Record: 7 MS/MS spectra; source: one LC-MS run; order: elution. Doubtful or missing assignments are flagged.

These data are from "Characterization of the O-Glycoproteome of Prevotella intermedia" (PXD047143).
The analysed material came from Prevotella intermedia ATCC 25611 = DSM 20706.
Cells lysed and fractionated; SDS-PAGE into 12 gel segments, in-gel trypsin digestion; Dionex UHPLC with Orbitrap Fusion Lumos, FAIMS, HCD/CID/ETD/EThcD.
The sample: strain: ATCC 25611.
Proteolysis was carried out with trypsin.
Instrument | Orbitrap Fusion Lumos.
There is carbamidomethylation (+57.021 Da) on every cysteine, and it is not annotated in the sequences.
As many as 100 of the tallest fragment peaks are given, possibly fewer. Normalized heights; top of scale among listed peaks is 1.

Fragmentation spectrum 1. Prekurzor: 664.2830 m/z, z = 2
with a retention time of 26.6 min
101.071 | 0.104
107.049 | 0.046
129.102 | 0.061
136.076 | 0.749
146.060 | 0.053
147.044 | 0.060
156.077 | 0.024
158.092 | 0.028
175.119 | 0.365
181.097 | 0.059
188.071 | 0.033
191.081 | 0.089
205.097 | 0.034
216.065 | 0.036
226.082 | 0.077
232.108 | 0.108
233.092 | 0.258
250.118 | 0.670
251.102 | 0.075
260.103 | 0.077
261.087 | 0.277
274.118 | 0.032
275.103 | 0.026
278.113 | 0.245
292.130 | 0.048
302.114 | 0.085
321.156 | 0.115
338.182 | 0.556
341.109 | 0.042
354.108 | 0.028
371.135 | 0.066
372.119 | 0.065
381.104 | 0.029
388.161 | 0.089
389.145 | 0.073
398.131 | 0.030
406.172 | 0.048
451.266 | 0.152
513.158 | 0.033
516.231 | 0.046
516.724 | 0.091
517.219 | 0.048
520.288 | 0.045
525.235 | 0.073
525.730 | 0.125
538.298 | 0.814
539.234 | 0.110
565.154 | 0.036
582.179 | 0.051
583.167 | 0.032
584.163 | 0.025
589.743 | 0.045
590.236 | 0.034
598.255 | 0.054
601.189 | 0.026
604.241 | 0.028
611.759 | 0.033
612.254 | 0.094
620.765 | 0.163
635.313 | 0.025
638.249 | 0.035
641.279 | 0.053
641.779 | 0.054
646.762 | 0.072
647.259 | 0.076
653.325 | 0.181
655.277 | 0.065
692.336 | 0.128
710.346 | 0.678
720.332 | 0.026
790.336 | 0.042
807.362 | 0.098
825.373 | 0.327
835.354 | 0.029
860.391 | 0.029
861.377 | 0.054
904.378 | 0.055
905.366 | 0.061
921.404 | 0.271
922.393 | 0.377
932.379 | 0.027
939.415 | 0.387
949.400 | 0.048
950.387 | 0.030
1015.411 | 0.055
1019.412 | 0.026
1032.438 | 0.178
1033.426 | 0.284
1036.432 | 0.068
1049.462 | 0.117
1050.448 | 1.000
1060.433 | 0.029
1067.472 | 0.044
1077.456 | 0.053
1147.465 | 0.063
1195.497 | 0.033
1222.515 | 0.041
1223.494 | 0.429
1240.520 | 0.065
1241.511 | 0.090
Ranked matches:
  NYQN[-17.0265]DGDSIYR	70%
  something unlisted	30%
Fragment annotation: 101.071: imm Q; 136.076: imm Y; 158.092: y1-NH3+; 175.119: y1+; 226.082: int QN[-17.0265]; 250.118: a2+; 260.103: b2-H2O+; 261.087: b2-NH3+; 278.113: b2+; 292.130: int YQ; 321.156: y2-NH3+; 338.182: y2+; 341.109: int QN[-17.0265]D; 388.161: b3-H2O+; 389.145: b3-NH3+; 398.131: int QN[-17.0265]DG; 406.172: b3+; 451.266: y3+; 516.724: y9-H2O++; 517.219: y9-NH3++; 520.288: y4-H2O+; 525.730: y9++; 538.298: y4+; 598.255: y10-H2O++; 601.189: b5-NH3+; 635.313: y5-H2O+; 653.325: y5+; 655.277: parent-H2O++; 692.336: y6-H2O+; 710.346: y6+; 807.362: y7-H2O+; 825.373: y7+; 904.378: y8-H2O+; 905.366: y8-NH3+; 922.393: y8+; 1032.438: y9-H2O+; 1033.426: y9-NH3+; 1050.448: y9+; 1195.497: y10-H2O+

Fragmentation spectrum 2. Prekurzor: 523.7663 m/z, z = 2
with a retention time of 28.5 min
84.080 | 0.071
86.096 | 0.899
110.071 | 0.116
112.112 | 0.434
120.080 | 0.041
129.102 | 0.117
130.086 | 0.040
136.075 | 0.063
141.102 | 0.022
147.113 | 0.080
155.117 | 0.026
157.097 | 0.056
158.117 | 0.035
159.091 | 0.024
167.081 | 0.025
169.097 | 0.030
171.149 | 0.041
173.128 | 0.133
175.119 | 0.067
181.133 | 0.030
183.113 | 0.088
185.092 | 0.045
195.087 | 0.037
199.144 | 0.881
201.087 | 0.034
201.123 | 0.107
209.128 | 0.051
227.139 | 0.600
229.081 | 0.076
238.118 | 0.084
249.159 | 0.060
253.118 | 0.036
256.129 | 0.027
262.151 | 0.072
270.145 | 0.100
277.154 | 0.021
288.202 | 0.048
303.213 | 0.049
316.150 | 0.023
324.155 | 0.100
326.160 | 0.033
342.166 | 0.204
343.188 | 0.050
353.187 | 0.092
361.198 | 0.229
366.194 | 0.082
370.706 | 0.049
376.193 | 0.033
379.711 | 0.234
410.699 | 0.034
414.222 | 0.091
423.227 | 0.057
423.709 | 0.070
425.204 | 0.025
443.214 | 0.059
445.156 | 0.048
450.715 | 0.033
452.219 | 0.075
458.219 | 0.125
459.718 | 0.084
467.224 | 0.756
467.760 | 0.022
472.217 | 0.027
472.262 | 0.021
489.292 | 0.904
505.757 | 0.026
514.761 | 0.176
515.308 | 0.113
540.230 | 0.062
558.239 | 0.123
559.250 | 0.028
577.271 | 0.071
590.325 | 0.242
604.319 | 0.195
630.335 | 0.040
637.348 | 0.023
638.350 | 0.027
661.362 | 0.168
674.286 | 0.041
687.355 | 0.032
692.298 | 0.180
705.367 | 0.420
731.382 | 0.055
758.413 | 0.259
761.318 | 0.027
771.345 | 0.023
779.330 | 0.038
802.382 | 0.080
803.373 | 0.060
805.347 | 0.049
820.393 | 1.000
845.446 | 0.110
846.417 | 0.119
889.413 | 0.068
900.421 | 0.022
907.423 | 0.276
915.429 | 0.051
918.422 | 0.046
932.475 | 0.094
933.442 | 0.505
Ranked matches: unidentified

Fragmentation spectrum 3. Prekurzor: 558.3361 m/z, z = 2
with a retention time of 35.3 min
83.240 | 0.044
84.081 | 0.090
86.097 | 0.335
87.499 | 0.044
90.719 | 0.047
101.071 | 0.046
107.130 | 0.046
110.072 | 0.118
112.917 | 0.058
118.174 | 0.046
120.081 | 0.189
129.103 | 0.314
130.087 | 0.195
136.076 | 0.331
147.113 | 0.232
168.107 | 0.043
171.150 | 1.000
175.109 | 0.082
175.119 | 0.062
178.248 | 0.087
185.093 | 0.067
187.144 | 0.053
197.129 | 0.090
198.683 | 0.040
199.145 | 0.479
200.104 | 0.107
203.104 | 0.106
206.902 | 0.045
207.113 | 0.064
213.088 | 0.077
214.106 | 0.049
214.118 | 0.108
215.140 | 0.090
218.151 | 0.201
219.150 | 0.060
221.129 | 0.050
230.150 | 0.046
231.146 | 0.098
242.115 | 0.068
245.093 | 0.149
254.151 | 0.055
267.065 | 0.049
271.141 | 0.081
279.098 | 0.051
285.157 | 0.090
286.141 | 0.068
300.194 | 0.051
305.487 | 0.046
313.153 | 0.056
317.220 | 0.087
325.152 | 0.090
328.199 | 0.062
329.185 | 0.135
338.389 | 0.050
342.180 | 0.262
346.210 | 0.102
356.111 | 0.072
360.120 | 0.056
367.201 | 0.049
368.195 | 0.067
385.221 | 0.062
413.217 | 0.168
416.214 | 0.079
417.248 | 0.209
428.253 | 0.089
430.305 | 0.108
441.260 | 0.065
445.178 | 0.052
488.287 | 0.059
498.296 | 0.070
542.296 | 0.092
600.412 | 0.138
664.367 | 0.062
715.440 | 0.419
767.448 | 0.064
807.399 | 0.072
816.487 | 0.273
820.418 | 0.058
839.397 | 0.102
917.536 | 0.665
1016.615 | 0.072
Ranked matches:
  VVTTN[+0.9840]GILVAK	99%
Elemental formula: C50H90N12O16
Calculated monoisotopic mass: 1114.6598 Da
Error: -1.9 ppm
Fragment annotation: 84.081: imm K-NH3; 86.097: imm L/I; 129.103: y1-H2O+; 130.087: y1-NH3+; 147.113: y1+; 171.150: a2+; 175.109: int TT-CO; 185.093: int TT-H2O; 199.145: b2+; 203.104: int TT; 218.151: y2+; 286.141: int N[+0.9840]GI; 300.194: b3+; 317.220: y3+; 430.305: y4+; 600.412: y6+; 715.440: y7+; 816.487: y8+; 917.536: y9+

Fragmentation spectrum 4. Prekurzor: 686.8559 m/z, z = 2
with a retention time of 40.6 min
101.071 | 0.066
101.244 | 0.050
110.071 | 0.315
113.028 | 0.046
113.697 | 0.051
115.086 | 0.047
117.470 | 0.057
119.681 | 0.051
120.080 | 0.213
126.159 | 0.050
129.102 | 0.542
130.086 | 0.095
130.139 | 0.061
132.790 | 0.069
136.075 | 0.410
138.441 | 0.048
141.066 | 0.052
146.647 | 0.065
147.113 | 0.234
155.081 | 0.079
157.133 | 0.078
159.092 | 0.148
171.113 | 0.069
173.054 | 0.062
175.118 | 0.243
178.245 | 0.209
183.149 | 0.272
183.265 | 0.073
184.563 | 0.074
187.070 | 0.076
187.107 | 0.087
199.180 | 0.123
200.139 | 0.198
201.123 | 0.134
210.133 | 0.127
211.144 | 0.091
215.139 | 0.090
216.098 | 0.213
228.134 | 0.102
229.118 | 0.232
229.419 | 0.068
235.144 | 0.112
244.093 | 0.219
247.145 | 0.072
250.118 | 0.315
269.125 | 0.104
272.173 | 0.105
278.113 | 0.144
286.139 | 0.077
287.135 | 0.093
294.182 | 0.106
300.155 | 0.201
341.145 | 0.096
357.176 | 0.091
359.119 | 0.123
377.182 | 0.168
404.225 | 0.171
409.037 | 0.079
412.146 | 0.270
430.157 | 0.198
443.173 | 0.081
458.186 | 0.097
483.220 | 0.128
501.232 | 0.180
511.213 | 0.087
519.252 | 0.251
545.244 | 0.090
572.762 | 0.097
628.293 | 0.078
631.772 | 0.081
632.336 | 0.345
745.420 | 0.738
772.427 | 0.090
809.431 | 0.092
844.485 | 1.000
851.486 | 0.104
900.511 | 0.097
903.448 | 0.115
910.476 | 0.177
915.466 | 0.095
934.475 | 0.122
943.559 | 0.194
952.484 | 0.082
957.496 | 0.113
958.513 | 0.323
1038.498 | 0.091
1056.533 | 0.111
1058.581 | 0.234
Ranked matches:
  AN[+0.9840]GADVVIIDTAGR	98%
Elemental formula: C57H97N17O22
Calculated monoisotopic mass: 1371.6994 Da
Error: -1.6 ppm
From protein: Signal recognition particle receptor FtsY (ftsY, A0A2A6EEZ0)
Fragment annotation: 175.118: y1+; 187.070: b2+; 216.098: a3+; 244.093: b3+; 286.139: int ADV; 359.119: int N[+0.9840]GAD; 404.225: y4+; 412.146: b5-H2O+; 430.157: b5+; 511.213: b6-H2O+; 519.252: y5+; 628.293: b7+; 632.336: y6+; 745.420: y7+; 844.485: y8+; 943.559: y9+; 1058.581: y10+

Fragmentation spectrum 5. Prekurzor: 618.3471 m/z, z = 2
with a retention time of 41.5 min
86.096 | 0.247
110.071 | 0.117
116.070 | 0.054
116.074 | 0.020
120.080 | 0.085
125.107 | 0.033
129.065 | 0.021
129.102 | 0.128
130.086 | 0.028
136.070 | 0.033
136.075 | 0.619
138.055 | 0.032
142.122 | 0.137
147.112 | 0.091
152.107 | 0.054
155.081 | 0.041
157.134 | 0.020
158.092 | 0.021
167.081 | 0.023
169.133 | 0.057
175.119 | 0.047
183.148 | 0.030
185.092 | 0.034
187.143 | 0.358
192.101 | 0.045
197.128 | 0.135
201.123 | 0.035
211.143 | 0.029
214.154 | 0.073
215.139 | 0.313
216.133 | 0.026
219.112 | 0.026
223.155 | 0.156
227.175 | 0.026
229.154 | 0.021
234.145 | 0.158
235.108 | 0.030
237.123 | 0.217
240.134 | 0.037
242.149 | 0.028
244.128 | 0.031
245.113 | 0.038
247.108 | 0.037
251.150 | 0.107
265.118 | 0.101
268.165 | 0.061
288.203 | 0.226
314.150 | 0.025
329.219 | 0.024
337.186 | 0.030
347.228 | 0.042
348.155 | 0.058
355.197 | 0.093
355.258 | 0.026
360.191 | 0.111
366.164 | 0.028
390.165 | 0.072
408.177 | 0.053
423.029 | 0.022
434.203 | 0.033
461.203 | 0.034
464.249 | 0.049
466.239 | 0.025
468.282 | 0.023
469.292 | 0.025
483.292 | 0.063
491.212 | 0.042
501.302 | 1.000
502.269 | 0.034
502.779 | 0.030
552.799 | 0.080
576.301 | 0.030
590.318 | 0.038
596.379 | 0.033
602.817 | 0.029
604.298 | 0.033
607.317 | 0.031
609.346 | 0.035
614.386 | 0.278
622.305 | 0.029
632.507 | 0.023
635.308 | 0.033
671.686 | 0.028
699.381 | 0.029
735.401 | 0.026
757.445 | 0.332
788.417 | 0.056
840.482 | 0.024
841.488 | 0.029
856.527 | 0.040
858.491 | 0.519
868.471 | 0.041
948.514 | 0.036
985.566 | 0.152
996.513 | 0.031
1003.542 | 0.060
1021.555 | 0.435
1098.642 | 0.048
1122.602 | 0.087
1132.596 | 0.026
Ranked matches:
  LTYTE[+14.0157]LPGISK	90%
Elemental formula: C57H94N12O18
Calculated monoisotopic mass: 1234.6809 Da
Error: -1.0 ppm
Fragment annotation: 86.096: imm L/I; 129.102: y1-H2O+; 130.086: y1-NH3+; 136.075: imm Y; 147.112: y1+; 155.081: int PG; 183.148: int LP-CO; 187.143: a2+; 197.128: b2-H2O+; 201.123: int IS; 211.143: int LP; 215.139: b2+; 216.133: y2-H2O+; 234.145: y2+; 237.123: int TY-CO; 242.149: y5-H2O++; 245.113: int TE[+14.0157]; 247.108: int TY-H2O; 265.118: int TY; 268.165: int LPG; 329.219: y3-H2O+; 347.228: y3+; 348.155: int TYT-H2O; 355.197: int PGIS; 360.191: b3-H2O+; 366.164: int TYT; 390.165: int YTE[+14.0157]-H2O; 408.177: int YTE[+14.0157]; 483.292: y5-H2O+; 501.302: y5+; 552.799: y10-H2O++; 596.379: y6-H2O+; 604.298: b5-H2O+; 609.346: parent-H2O++; 614.386: y6+; 622.305: b5+; 757.445: y7+; 840.482: y8-H2O+; 858.491: y8+; 1003.542: y9-H2O+; 1021.555: y9+; 1122.602: y10+

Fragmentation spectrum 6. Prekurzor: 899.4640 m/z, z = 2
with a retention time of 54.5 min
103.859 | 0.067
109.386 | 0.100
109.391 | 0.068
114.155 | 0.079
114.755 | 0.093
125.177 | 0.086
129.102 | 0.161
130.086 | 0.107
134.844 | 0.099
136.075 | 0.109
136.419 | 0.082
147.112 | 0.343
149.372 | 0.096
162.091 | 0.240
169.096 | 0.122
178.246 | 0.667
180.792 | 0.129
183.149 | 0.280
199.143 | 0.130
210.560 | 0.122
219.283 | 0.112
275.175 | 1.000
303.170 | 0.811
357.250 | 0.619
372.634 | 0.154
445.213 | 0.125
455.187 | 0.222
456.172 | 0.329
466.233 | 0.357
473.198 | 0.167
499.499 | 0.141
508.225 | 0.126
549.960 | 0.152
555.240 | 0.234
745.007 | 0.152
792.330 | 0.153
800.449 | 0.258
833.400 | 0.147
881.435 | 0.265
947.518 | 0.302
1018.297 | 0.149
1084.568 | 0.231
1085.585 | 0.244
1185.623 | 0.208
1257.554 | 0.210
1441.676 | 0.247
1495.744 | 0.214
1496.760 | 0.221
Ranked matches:
  [+26.0157]-LYYFTHFGDSLAPIK	85%
  something unlisted	15%
Calculated monoisotopic mass: 1796.9138 Da
Error: -0.2 ppm
Fragment annotation: 129.102: y1-H2O+; 130.086: y1-NH3+; 136.075: imm Y; 147.112: y1+; 169.096: int AP; 275.175: a2+; 303.170: b2+; 357.250: y3+; 466.233: b3+; 800.449: y8+; 833.400: b6-H2O+; 947.518: y9+; 1084.568: y10+; 1185.623: y11+; 1257.554: b10+; 1441.676: b12+; 1495.744: y13+; 1496.760: y13+ 13C

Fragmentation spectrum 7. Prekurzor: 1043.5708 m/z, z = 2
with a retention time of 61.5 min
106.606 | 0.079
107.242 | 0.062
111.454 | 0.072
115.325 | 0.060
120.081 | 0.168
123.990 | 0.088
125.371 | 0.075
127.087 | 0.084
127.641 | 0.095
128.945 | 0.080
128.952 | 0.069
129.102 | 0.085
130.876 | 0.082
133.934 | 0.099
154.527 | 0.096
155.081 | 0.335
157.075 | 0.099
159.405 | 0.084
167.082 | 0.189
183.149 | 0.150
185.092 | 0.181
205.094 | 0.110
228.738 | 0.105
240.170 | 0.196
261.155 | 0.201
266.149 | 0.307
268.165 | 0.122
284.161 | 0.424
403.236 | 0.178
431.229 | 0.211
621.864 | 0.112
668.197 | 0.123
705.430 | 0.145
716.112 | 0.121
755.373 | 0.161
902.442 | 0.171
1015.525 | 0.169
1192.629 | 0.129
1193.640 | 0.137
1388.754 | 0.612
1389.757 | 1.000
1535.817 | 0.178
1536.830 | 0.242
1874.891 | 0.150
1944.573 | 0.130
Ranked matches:
  GPIPSVFPVGYD[-18.0106]GIAFIINK	35%
  something unlisted	65%
Fragment annotation: 120.081: imm F; 127.087: a2+; 129.102: y1-H2O+; 155.081: b2+; 240.170: a3+; 261.155: y2+; 266.149: int PSV-H2O; 268.165: b3+; 284.161: int PSV; 431.229: int PSVF; 705.430: y6+; 1192.629: y11+; 1193.640: y11+ 13C; 1388.754: y13+; 1389.757: y13+ 13C; 1535.817: y14+; 1536.830: y14+ 13C